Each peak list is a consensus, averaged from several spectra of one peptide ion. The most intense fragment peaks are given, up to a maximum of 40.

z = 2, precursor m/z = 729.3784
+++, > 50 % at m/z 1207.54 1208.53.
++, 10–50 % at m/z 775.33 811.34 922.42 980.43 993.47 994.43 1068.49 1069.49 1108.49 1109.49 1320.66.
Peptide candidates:
1) HIVDAFASAGNLSR | 0.90
What each peak is: 775.33 = y8+, 922.42 = y9+, 993.47 = y10+, 1108.49 = y11+, 1207.54 = y12+, 1320.66 = y13+, 994.43 = y10+ iso1, 1109.49 = y11+ iso1, 1208.53 = y12+ iso1

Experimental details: The origin of the sample is Zea mays. Ion dissociation was performed by HCD. Fragment m/z values are accurate only to about 0.5.